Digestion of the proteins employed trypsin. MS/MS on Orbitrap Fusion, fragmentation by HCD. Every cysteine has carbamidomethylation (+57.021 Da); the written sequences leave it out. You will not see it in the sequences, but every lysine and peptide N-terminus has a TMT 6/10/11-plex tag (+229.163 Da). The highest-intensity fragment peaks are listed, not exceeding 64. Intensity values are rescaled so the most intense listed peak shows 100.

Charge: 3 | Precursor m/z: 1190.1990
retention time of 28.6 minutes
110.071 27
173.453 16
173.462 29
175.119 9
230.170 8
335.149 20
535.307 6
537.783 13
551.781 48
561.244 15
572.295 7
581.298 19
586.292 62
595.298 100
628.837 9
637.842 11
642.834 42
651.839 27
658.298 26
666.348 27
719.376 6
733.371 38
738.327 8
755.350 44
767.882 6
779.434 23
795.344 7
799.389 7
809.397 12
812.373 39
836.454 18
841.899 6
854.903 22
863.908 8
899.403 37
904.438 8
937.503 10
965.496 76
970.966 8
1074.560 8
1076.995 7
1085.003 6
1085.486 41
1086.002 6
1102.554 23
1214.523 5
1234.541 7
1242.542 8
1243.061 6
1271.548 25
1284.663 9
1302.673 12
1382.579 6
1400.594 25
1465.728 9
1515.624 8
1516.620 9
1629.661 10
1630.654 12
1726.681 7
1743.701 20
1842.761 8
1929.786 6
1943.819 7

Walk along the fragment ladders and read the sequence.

Neutral precursor mass: 3567.575 Da, from m/z 1190.1990 at charge 3+.

With water plus a proton (19.018) as the starting point, the y ladder from the C-terminus reads:
y1 175.119: +156.101 = R
y2 335.149: +160.030 = C(+57.02)
y4 561.244: +226.095 = possibly E + P
y5 658.298: +97.054 = P
y6 755.350: +97.052 = P
y7 812.373: +57.023 = G
y8 899.403: +87.030 = S
y9 1085.486: +186.083 = W
y10 1214.523: +129.037 = E
y11 1271.548: +57.025 = G
y12 1400.594: +129.046 = E
y13 1515.624: +115.030 = D
y14 1629.661: +114.037 = N
y15 1743.701: +114.040 = N
y16 1842.761: +99.060 = V
y17 1943.819: +101.058 = T
The gap from the last y ion to the whole peptide (MH+) is 1624.76, which corresponds to residues not identified by this step

From the N-terminus, the b series, with one proton (1.007) as its origin:
b? 535.307: +534.300 = residues not identified by this step
b? 666.348: +131.041 = M
b? 779.434: +113.086 = L/I
b? 836.454: +57.020 = G
b? 965.496: +129.042 = E
b? 1102.554: +137.058 = H
b? 1302.673: +200.119 = possibly L/I + S, or T + V
b? 1465.728: +163.055 = Y

The complement of y 1943.819 lies 160.04 from b 1465.728: C(+57.02)

Sequence with mass gaps: [gap 534.300]MLGEH[gap 200.119]YCTVNNDEGEWSGPP[gap 226.095]CR. I and L are not distinguished.

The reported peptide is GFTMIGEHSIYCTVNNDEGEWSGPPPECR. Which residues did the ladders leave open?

Gap 534.300 -> [TMT6plex]-GFT (534.300)
Gap 200.119 -> SI (200.116)
Gap 226.095 -> PE (226.095)
The peptide's calculated mass is 3567.570 Da.

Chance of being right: 0.99
Assignments: y1 (175.119) | y2 (335.149) | y4 (561.244) | y5 (658.298) | y6 (755.350) | y7 (812.373) | y8 (899.403) | y9 (1085.486) | y10 (1214.523) | y11 (1271.548) | y12 (1400.594) | y13 (1515.624) | y14 (1629.661) | y15 (1743.701) | y16 (1842.761) | y17 (1943.819) | b3 (535.307) | b4 (666.348) | b5 (779.434) | b6 (836.454) | b7 (965.496) | b8 (1102.554) | b8++ (551.781) | b9++ (595.298) | b10 (1302.673) | b10++ (651.839) | b11 (1465.728) | b11++ (733.371) | b13++ (863.908) | b17++ (1085.003) | y6-NH3 (738.327) | y7-NH3 (795.344) | y12-H2O (1382.579) | y15-NH3 (1726.681) | b9-H2O++ (586.292) | b10-H2O (1284.663) | b10-H2O++ (642.834) | b13-H2O++ (854.903) | b14-H2O++ (904.438) | a7 (937.503) | a8 (1074.560) | immonium H (110.071) | intact tag (230.170) | y13 13C (1516.620) | y14 13C (1630.654)